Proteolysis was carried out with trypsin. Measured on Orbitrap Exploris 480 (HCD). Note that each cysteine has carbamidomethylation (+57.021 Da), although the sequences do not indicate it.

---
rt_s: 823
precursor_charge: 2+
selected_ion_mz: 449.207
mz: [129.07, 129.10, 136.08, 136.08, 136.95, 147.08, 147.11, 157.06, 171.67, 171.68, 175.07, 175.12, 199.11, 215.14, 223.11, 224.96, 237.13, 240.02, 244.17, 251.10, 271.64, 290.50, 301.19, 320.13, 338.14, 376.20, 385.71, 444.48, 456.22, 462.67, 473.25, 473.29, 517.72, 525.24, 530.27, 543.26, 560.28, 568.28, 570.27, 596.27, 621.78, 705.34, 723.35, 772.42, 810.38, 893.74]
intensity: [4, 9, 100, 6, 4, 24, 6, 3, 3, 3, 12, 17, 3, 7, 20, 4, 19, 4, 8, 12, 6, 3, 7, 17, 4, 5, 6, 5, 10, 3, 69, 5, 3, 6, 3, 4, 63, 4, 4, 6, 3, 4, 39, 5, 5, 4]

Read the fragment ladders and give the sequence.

Neutral mass 896.399 Da (precursor m/z 449.207, 2+).

y fragments, read from the C-terminus, starting with one water and one proton (19.018):
y1 175.12: +156.10 = R
y3 376.20: +201.08 = a gap that may be N + S (this step gives no order)
y4 473.25: +97.05 = P
y5 560.28: +87.03 = S
y6 723.35: +163.07 = Y
y7 810.38: +87.03 = S
Going from the last y ion to the whole peptide (MH+): 87.03 = S

b series | from N-terminus | start H+ (1.007):
b2 175.07: +174.06 = perhaps S + S
b3 338.14: +163.07 = Y

Putting the steps together: SSYSP[gap 201.08]R. This is not a full sequence.

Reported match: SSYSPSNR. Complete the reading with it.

201.08 Da is SN, whose residues add up to 201.075.
The peptide's calculated mass is 896.399 Da.

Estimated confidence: 99%
Peak assignments: 175.12 = y1+, 376.20 = y3+, 473.25 = y4+, 237.13 = y4++, 560.28 = y5+, 723.35 = y6+, 810.38 = y7+, 175.07 = b2+, 338.14 = b3+, 456.22 = y4-NH3+, 271.64 = y5-H2O++, 705.34 = y6-H2O+, 157.06 = b2-H2O+, 320.13 = b3-H2O+, 147.08 = a2+, 223.11 = int(SY-CO), 251.10 = int(SY), 136.08 = imm. Y